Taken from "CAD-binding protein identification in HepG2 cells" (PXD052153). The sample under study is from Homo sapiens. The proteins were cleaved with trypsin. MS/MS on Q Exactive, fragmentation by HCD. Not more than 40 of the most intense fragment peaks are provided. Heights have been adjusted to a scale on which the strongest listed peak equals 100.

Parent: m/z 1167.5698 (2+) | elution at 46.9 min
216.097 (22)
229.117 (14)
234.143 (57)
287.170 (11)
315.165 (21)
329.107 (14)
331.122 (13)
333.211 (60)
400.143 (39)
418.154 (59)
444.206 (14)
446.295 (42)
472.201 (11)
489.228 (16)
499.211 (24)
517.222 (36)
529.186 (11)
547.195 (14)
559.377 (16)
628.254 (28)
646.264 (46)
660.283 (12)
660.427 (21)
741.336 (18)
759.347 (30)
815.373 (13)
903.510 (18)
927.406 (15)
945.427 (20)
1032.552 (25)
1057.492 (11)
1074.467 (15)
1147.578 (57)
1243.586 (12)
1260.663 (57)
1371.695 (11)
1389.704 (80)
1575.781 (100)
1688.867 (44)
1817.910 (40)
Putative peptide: SDSGAVELWELDENETLIVSK
Est. probability: 0.99
Modified residues: none
Precursor error: -1.0 ppm
Share of listed intensity explained: 90%
Bond coverage: 14 of 20
Protein: Methylosome protein WDR77 (WDR77, Q9BQA1)
Taxon: Homo sapiens
Cleavage: one end was not made by the enzyme
Residues the ladder does not order: S1-A5, N14-E15, S20-K21
Identified fragments: int. SGA at 216.097, int. VE at 229.117, y2 at 234.143, int. SGAV at 315.165, b4-H2O at 329.107, int. DSGA at 331.122, y3 at 333.211, b5-H2O at 400.143, b5 at 418.154, y4 at 446.295, int. LDEN at 472.201, a6 at 489.228, b6-H2O at 499.211, b6 at 517.222, y5 at 559.377, b7-H2O at 628.254, b7 at 646.264, y6 at 660.427, b8-H2O at 741.336, b8 at 759.347, y8 at 903.510, b9 at 945.427, y9 at 1032.552, b10 at 1074.467, y10 at 1147.578, y11 at 1260.663, y12-H2O at 1371.695, y12 at 1389.704, y13 at 1575.781, y14 at 1688.867, y15 at 1817.910